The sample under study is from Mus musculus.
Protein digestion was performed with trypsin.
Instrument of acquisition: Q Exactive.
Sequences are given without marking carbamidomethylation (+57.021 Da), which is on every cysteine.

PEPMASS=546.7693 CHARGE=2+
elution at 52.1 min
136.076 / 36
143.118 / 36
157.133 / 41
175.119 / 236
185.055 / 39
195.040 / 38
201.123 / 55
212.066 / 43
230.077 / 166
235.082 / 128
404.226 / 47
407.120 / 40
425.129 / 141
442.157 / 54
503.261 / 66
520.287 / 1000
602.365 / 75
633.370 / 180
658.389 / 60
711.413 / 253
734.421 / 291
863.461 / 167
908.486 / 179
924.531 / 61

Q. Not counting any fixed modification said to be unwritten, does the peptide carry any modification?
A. No, none to report.

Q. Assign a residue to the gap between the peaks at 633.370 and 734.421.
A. Subtraction gives 101.051, which matches the residue mass of threonine (T) (101.048).

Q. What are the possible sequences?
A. DNETIPFTR 99%

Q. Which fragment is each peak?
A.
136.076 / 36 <unknown>
143.118 / 36 <unknown>
157.133 / 41 <unknown>
175.119 / 236 <y1+>
185.055 / 39 <unknown>
195.040 / 38 <unknown>
201.123 / 55 <unknown>
212.066 / 43 <b2-H2O+>
230.077 / 166 <b2+>
235.082 / 128 <unknown>
404.226 / 47 <unknown>
407.120 / 40 <unknown>
425.129 / 141 <unknown>
442.157 / 54 <b4-H2O+>
503.261 / 66 <y4-NH3+>
520.287 / 1000 <y4+>
602.365 / 75 <unknown>
633.370 / 180 <y5+>
658.389 / 60 <unknown>
711.413 / 253 <unknown>
734.421 / 291 <y6+>
863.461 / 167 <y7+>
908.486 / 179 <unknown>
924.531 / 61 <unknown>

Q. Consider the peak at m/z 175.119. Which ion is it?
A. Identity of m/z 175.119: y1+ - the last residue (R), charge 1+.

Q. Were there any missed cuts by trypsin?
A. No, none.